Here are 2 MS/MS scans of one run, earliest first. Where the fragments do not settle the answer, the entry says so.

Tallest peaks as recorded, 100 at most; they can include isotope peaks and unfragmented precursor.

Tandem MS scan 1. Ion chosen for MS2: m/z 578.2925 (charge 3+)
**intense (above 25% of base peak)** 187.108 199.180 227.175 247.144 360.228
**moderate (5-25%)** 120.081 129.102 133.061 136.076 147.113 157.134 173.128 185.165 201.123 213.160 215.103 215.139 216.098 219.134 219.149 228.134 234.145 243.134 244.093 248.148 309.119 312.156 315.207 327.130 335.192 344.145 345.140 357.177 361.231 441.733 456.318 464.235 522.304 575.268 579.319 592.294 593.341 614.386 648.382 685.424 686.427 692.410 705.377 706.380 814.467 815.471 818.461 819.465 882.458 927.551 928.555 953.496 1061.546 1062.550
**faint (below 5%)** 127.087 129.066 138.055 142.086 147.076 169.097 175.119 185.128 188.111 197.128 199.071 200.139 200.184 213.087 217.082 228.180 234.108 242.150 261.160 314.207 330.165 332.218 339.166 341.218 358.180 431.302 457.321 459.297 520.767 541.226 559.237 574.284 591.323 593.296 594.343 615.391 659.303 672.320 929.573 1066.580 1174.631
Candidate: DVESQINQ(+0.98)ILQETSK (0.55); or DVESQIN(+0.98)QILQETSK (0.40)
Protein: Extracellular solute-binding protein family 1 (Cthe_1020, A3DE73); Residues: 445-459; Protein's organism: Acetivibrio thermocellus
Identified fragments (best match): y1-H2O+ (129.10); y1+ (147.11); a2+ (187.11); a2+ M+1 (188.11); b2+ (215.10); y2+ (234.15); internal-ESQ-H2O (327.13); y3+ (335.19); b3+ (344.15); internal-ESQ (345.14); internal-INQ(+0.98) (357.18); internal-INQ(+0.98) M+1 (358.18); y4+ (464.24); b5-H2O+ (541.23); b5+ (559.24); y5-H2O+ (574.28); y5-NH3+ (575.27); y5+ (592.29); y5+ M+1 (593.30); b6+ (672.32); y6+ (705.38); y6+ M+1 (706.38); y7+ (818.46); y7+ M+1 (819.47); y9+ (1061.55); y9+ M+1 (1062.55); y10+ (1174.63)

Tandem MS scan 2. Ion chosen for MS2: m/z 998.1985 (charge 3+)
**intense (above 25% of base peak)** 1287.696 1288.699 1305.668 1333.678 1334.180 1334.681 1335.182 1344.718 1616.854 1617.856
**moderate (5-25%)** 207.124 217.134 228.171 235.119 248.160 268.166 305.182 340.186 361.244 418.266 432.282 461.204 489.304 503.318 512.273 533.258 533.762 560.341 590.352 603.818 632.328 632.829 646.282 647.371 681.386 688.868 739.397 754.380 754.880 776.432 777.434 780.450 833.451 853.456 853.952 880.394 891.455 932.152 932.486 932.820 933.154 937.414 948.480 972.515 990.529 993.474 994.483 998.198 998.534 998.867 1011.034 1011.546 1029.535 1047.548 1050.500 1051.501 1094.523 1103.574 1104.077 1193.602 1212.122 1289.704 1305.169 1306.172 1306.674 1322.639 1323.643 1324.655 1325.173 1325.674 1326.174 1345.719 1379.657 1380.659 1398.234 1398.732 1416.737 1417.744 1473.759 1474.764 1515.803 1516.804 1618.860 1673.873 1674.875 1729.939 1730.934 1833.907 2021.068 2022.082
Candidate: VVKPFTDANPH(+57.02)ITVEPTVVDWSAALTK (0.70)
Identified fragments: y2+ (248.16); y3+ (361.24); y4+ (432.28); internal-PFTD (461.20); y5+ (503.32); internal-PTVVD (512.27); y6+ (590.35); b11++ (632.33); b11++ M+1 (632.83); internal-PFTDAN (646.28); b12++ (688.87); b13++ (739.40); y7+ (776.43); y7+ M+1 (777.43); b15++ (853.46); b15++ M+1 (853.95); y8+ (891.46); y25+++ (932.15); y25+++ M+1 (932.49); y25+++ M+2 (932.82); y25+++ M+3 (933.15); b9+ (972.52); y9+ (990.53); parent+++ (998.20); parent+++ M+1 (998.53); parent+++ M+2 (998.87); y18++ (1011.03); y20++ (1103.57); y20++ M+1 (1104.08); b21-NH3++ (1193.60); y12+ (1287.70); y12+ M+1 (1288.70); y12+ M+2 (1289.70); y24-NH3++ (1325.17); y24-NH3++ M+1 (1325.67); y24-NH3++ M+2 (1326.17); y24++ (1333.68); y24++ M+1 (1334.18); y24++ M+2 (1334.68); y24++ M+3 (1335.18); y13+ (1416.74); y13+ M+1 (1417.74); y14+ (1515.80); y14+ M+1 (1516.80); y15+ (1616.85); y15+ M+1 (1617.86); y15+ M+2 (1618.86); y16+ (1729.94); y16+ M+1 (1730.93); y18+ (2021.07); y18+ M+1 (2022.08)

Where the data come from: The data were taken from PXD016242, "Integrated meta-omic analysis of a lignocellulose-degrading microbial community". Recorded for this sample: organism: SEM1b microbial consortium (Ruminiclostridium thermocellum, Coprothermobacter proteolyticus, Methanothermobacter thermautotrophicus and others); material: cells from culture; medium: spruce cellulose medium; time: 38 h. Digested with trypsin. MS/MS on Q Exactive, fragmentation by HCD.